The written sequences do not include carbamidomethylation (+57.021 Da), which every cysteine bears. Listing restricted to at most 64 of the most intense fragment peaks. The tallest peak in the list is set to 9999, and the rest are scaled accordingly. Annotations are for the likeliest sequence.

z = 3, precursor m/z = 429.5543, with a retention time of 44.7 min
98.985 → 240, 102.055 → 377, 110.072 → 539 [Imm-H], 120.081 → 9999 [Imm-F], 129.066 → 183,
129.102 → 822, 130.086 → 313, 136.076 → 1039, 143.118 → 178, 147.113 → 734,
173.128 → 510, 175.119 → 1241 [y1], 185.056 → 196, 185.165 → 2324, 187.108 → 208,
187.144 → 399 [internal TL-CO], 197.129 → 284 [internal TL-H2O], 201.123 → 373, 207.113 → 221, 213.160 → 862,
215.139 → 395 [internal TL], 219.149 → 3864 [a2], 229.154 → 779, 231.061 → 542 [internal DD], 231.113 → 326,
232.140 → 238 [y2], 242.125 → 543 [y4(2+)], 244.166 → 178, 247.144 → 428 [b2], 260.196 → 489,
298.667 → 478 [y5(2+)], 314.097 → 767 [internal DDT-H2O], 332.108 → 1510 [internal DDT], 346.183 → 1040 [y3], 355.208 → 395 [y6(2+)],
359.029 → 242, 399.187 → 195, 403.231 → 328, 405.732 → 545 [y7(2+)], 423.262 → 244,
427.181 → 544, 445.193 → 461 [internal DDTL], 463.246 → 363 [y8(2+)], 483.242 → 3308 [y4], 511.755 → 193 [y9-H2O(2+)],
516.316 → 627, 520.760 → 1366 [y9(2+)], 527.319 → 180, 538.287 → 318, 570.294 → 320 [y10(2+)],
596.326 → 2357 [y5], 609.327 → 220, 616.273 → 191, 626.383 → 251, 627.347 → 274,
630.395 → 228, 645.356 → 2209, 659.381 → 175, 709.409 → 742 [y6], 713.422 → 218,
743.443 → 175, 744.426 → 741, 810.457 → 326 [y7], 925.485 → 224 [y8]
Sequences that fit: {"FVDDTLIHNGR": 0.99}
Modified residues: none
Molecular formula: C56H87N17O18
Mass error: -0.3 ppm
Share of listed intensity explained: 65%
Bond coverage: 10 of 10
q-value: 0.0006
Taxon: Giardia intestinalis
Precursor neutral mass: 1285.641 Da
Order not shown by the fragments: none

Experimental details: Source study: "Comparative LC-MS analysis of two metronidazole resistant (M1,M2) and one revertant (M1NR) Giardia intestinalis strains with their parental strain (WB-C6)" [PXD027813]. Derived from Giardia lamblia ATCC 50803. Experimental condition: material: trophozoite cells; medium: TYI-S-33; strain: WB-C6; genotype: parental, metronidazole sensitive. Protease: trypsin. The spectra come from Q Exactive Plus, and fragmentation was by HCD.